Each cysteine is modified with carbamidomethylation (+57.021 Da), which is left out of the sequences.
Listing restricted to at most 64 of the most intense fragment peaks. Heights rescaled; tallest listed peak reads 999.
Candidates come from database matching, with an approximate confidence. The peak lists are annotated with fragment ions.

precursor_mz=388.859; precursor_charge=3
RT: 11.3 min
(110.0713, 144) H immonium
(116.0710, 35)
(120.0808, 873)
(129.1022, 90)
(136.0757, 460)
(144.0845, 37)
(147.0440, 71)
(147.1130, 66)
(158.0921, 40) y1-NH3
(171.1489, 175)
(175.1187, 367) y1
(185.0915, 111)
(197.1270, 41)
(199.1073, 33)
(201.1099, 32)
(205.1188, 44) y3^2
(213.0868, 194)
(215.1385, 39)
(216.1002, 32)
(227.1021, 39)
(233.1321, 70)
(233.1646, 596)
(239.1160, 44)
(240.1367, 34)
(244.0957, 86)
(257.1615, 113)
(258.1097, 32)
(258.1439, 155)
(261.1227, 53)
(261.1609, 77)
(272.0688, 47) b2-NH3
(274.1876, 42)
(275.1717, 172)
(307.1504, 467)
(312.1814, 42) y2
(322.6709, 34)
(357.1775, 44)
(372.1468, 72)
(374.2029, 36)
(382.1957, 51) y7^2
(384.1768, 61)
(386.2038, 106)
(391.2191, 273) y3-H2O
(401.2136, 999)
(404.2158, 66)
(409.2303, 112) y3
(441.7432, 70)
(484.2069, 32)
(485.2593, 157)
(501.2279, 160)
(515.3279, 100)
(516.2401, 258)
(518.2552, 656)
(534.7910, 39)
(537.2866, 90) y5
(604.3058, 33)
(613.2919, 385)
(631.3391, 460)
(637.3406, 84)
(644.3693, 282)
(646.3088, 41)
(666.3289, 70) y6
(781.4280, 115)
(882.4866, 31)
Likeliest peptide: QCLPEGAPHR, very likely, 90%
Molecular formula: C48H77N17O15S | Calculated mass: 1163.5506 Da | Bonds covered: 6 of 9 | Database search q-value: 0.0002 | Source protein: Nidogen-2 (NID2, A7E306) | Protein positions: 531-540 | Observed mass: 1163.555 Da

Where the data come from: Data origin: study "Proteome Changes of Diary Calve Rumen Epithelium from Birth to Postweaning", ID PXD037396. The biological source of the sample is Bos taurus. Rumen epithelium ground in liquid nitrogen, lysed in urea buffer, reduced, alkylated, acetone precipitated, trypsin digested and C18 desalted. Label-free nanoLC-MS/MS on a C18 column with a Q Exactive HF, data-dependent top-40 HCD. Sample details: strain: Holstein; material: rumen epithelium. Proteins were subjected to digestion with trypsin. Fragmentation was carried out by HCD, with Q Exactive HF as the instrument.